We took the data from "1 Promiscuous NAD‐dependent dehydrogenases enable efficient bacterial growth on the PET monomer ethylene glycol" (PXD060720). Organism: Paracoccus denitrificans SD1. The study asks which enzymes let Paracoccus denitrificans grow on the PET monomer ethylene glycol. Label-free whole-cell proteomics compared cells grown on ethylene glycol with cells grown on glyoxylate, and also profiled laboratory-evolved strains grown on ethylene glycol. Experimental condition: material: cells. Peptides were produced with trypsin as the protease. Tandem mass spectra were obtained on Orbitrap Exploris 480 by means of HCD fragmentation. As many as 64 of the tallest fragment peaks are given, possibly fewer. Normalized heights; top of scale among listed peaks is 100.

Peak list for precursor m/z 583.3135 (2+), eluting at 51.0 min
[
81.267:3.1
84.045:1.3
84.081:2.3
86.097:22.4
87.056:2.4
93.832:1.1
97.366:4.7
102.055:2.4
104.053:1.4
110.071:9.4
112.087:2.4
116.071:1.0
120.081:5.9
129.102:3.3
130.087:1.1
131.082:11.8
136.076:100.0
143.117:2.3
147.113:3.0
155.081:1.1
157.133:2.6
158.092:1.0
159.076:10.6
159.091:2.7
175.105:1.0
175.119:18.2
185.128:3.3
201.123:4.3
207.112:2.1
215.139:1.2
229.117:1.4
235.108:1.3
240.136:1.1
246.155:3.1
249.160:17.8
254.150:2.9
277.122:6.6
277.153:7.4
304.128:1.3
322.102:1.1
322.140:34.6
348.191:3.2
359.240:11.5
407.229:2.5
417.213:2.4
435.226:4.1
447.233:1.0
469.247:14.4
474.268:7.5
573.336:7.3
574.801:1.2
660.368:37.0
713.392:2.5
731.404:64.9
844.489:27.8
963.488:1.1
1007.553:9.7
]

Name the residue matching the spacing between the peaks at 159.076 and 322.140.
A difference of 163.064 is observed; it matches tyrosine (Y), residue mass 163.063.

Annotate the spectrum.
y1 +R at 175.119, y2 +A at 246.155, y3 +L at 359.240, y4 +D at 474.268, y5 +V at 573.336, y6 +S at 660.368, y7 +A at 731.404, y8 +L at 844.489, y9 +Y at 1007.553, b2 +SA at 159.076, b3 +Y at 322.140, b4 +L at 435.226, y1-NH3 at 158.092, y7-H2O at 713.392, b3-H2O at 304.128, b4-H2O at 417.213, a2 at 131.082, a4 at 407.229, prec-NH3++ at 574.801, int(LA-CO) at 157.133, int(LA) at 185.128, int(DL-CO) at 201.123, int(AY-CO) at 207.112, int(DL) at 229.117, int(AY) at 235.108, int(YL-CO) at 249.160, int(YL) at 277.153, int(AYL) at 348.191, imm L/I at 86.097, imm R-NH3 at 112.087, imm Y at 136.076

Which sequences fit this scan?
SAYLASVDLAR [very strong, 99%]

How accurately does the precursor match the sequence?
theoretical_mz=583.3142; error=-1.2 ppm.